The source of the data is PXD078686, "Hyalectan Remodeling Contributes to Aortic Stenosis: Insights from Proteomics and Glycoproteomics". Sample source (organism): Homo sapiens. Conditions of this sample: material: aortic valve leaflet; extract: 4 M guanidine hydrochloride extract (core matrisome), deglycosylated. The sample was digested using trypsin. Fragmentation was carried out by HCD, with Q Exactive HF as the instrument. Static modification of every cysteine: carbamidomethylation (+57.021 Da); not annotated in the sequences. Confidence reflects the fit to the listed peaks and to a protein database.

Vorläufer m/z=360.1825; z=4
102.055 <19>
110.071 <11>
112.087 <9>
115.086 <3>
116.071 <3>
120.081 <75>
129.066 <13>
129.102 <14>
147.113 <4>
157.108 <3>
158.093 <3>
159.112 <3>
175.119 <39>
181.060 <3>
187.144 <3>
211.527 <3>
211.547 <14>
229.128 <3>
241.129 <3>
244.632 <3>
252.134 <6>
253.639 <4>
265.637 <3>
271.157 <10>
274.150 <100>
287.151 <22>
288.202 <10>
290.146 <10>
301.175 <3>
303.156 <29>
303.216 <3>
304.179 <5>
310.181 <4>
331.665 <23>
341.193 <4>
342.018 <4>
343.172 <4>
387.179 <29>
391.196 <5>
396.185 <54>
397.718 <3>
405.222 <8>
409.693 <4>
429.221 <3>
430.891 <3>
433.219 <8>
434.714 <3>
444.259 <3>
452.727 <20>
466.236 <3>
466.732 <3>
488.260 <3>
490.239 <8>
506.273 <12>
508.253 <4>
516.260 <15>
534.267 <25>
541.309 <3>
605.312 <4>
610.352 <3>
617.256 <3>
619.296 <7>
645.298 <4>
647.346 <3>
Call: FRETLEDTRDR
How sure: 0.99
Elemental formula: C59H96N20O22; Mass error: +0.1 ppm; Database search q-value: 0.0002; Species: Homo sapiens; Measured neutral mass: 1436.701 Da
Fragment annotation:
102.055 <19> "imm(E)"
110.071 <11> "unknown"
112.087 <9> "imm(R-NH3)"
115.086 <3> "unknown"
116.071 <3> "unknown"
120.081 <75> "imm(F)"
129.066 <13> "unknown"
129.102 <14> "unknown"
147.113 <4> "unknown"
157.108 <3> "y1-H2O"
158.093 <3> "y1-NH3"
159.112 <3> "unknown"
175.119 <39> "y1"
181.060 <3> "unknown"
187.144 <3> "unknown"
211.527 <3> "unknown"
211.547 <14> "unknown"
229.128 <3> "unknown"
241.129 <3> "unknown"
244.632 <3> "unknown"
252.134 <6> "unknown"
253.639 <4> "unknown"
265.637 <3> "y4-NH3(2+)"
271.157 <10> "unknown"
274.150 <100> "y4(2+)"
287.151 <22> "b2-NH3"
288.202 <10> "unknown"
290.146 <10> "y2"
301.175 <3> "unknown"
303.156 <29> "unknown"
303.216 <3> "unknown"
304.179 <5> "b2"
310.181 <4> "unknown"
331.665 <23> "y5(2+)"
341.193 <4> "unknown"
342.018 <4> "unknown"
343.172 <4> "unknown"
387.179 <29> "y6-H2O(2+)"
391.196 <5> "unknown"
396.185 <54> "y6(2+)"
397.718 <3> "unknown"
405.222 <8> "a3"
409.693 <4> "unknown"
429.221 <3> "y3-NH3"
430.891 <3> "unknown"
433.219 <8> "b3"
434.714 <3> "unknown"
444.259 <3> "unknown"
452.727 <20> "y7(2+)"
466.236 <3> "unknown"
466.732 <3> "unknown"
488.260 <3> "unknown"
490.239 <8> "unknown"
506.273 <12> "a4"
508.253 <4> "unknown"
516.260 <15> "b4-H2O"
534.267 <25> "b4"
541.309 <3> "unknown"
605.312 <4> "unknown"
610.352 <3> "unknown"
617.256 <3> "unknown"
619.296 <7> "unknown"
645.298 <4> "y5-NH3"
647.346 <3> "b5"